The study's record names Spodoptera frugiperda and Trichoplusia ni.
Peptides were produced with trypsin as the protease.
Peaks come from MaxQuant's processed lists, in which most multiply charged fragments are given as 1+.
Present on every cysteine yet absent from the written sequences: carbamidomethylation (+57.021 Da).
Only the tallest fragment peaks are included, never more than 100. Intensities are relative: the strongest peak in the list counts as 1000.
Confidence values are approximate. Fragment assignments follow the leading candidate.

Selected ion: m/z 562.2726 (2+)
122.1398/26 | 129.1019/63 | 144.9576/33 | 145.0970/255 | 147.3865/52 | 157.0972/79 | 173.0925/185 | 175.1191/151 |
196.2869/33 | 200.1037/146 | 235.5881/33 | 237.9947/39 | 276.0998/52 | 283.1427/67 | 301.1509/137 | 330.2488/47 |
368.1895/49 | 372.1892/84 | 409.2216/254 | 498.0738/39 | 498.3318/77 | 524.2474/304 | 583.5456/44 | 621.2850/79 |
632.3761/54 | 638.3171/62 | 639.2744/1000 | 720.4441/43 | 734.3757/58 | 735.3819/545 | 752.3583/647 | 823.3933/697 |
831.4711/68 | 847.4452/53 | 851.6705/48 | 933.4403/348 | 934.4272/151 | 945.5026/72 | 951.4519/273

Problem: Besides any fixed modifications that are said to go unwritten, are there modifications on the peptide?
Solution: Yes - deamidation on N6.

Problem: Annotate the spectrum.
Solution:
175.1191: y1 +R
409.2216: y3 +FS
524.2474: y4 +D
639.2744: y5 +N(+0.98)
752.3583: y6 +I
823.3933: y7 +A
951.4519: y8 +Q
173.0925: b2 +TA
301.1509: b3 +Q
372.1892: b4 +A
933.4403: y8-18
934.4272: y8-17
283.1427: b3-18
145.0970: a2
200.1037: internal AQ

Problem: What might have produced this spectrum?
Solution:
#1 TAQAIN(+0.98)DFSR [high]

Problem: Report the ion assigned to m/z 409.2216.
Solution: m/z 409.2216 is identified as y3, representing the last 3 residues (FSR), charge 1+.

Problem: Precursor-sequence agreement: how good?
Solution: Error +0.1 ppm vs. calculated m/z 562.2726.

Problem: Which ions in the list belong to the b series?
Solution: b2, b3 and b4.

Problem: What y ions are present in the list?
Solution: y1, y3, y4, y5, y6, y7 and y8.